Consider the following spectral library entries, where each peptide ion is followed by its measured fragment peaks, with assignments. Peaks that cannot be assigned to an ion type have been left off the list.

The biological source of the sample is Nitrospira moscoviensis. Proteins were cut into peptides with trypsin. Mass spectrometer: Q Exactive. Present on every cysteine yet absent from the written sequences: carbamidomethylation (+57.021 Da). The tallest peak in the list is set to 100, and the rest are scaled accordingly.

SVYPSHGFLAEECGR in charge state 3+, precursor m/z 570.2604
120.080	7	imm(F)
136.075	87	imm(Y)
157.133	43	internal LA-CO
158.091	3	y1-NH3
159.112	100	a2
169.096	4	b2-H2O
175.118	14	y1
185.091	3	internal PS
185.128	11	internal LA
187.107	20	b2
195.087	6	internal HG
225.097	7	internal SH
232.139	4	y2
233.127	4	internal YP-CO
261.121	4	internal YP
342.154	4	internal HGF
375.143	5	y3-NH3
392.168	12	y3
521.210	11	y4
526.241	5	internal PSHGF
588.265	15	y10++
650.255	14	y5
680.309	10	y12++
721.289	23	y6
761.841	7	y13++
762.344	9	y13++ isotope
834.370	12	y7
981.439	9	y8
1038.459	33	y9
1175.518	5	y10
1262.560	7	y11
Assignment confidence: very high, 99%

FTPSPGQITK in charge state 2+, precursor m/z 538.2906
84.045	15	imm(Q-NH3)
84.081	32	imm(K-NH3)
86.097	96	imm(L/I)
101.071	48	imm(Q)
120.080	100	imm(F)
129.102	55	y1-H2O
147.112	32	y1
221.127	80	a2
248.160	21	y2
249.122	25	b2
283.140	31	internal PGQ
322.189	19	y6++
396.221	16	internal PGQI
414.231	24	y8++
643.375	97	y6
730.401	25	y7
827.464	32	y8
Assignment confidence: very high, 99%

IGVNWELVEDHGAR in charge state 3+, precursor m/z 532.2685
110.070	53	imm(H)
143.117	52	a2
153.101	31	b2-H2O
159.090	51	imm(W)
171.111	51	b2
175.118	77	y1
271.139	27	internal GVN
303.176	28	y3
392.186	24	y7++
430.171	22	internal NWE
440.234	100	y4
448.730	16	y8++
504.247	16	y9-H2O++
555.265	19	y5
597.777	15	y10-NH3++
684.303	63	y6
783.370	49	y7
896.454	57	y8
1025.495	48	y9
Assignment confidence: very high, 99%

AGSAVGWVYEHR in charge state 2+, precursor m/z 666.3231
110.071	42	imm(H)
129.066	8	b2
136.075	10	imm(Y)
143.117	9	internal AV-CO
159.091	12	imm(W)
171.112	10	internal AV
175.118	52	y1
198.087	48	b3-H2O
216.096	32	b3
244.106	14	internal GW
259.139	7	a4
269.123	65	b4-H2O
287.133	31	b4
295.148	12	y2-NH3
312.175	39	y2
315.165	8	internal GSAV
343.175	8	internal VGW
368.192	9	b5-H2O
441.217	11	y3
604.278	32	y4
703.349	31	y5
946.447	100	y7
Assignment confidence: very high, 99%